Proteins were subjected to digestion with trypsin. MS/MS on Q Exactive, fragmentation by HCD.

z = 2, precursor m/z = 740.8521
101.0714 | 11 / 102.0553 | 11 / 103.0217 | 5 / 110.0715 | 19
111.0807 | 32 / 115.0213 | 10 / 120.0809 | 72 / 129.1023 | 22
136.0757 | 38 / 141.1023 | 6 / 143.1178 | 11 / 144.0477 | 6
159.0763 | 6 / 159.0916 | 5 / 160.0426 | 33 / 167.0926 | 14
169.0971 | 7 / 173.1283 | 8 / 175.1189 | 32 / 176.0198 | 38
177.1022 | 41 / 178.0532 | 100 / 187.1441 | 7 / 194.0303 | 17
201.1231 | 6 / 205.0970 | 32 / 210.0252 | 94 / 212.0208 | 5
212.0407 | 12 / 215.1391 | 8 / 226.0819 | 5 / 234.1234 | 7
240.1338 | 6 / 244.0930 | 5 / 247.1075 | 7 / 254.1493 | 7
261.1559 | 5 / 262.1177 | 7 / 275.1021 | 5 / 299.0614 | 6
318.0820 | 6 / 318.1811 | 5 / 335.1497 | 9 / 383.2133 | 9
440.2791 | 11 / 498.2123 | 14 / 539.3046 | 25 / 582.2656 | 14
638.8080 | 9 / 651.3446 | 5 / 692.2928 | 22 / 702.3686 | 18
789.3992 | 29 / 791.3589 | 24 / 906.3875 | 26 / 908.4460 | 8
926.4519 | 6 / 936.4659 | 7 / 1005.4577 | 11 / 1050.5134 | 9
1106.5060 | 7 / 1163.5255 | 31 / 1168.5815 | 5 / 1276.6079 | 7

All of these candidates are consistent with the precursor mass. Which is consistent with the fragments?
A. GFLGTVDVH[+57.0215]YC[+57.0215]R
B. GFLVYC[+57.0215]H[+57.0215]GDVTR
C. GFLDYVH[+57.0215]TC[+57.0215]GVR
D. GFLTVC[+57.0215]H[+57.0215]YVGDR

GFLGTVDVH[+57.0215]YC[+57.0215]R, choice A. Number of matched b and y ions: 14 for A, 7 for B, 7 for C and 7 for D.

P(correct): 90%
Identified fragments: immonium H (110.0715); immonium F (120.0809); immonium Y (136.0757); GT internal (159.0763); TV-CO internal (173.1283); y(1)+ (175.1189); a(2)+ (177.1022); TV internal (201.1231); b(2)+ (205.0970); b(3)+ (318.1811); y(2)+ (335.1497); y(3)+ (498.2123); y(9)++ (582.2656); y(10)++ (638.8080); y(4)+ (692.2928); y(5)+ (791.3589); y(6)+ (906.3875); y(7)+ (1005.4577); y(8)+ (1106.5060); y(9)+ (1163.5255); y(10)+ (1276.6079)